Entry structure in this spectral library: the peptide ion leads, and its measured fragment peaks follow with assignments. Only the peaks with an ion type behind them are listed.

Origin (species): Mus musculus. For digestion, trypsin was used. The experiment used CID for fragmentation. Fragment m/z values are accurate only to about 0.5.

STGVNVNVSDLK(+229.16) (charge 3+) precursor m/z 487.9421
245.33,12% y2++
302.83,11% y3++
345.03,7% b4
346.23,25% y4++
376.19,100% y1
377.21,19% y1 M+1
386.32,23% b8++
395.72,6% y5++
429.77,36% b9++
452.81,47% y6++
482.00,25% prec-H2O+++
534.51,5% b11-H2O++
540.13,6% b6-H2O
543.80,85% b11++
558.08,34% b6
604.17,24% y3
605.14,5% y3 M+1
637.43,9% y10++
672.11,6% b7
691.20,10% y4
771.09,14% b8
772.10,5% b8 M+1
858.18,6% b9
973.21,27% b10
974.22,11% b10 M+1
Reliability: confident

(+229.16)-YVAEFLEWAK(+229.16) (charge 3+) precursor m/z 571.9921
317.31,11% y3++
376.21,51% y1
377.24,7% y1 M+1
381.78,3% y4++
447.21,28% y2
448.19,7% y2 M+1
476.83,14% b6++
541.42,34% b7++
563.29,2% b3
633.19,14% y3
634.49,57% b8++
670.01,100% b9++
839.19,3% b5
840.19,1% b5 M+1
952.19,3% b6
953.37,2% b6 M+1
1081.29,9% b7
Reliability: confident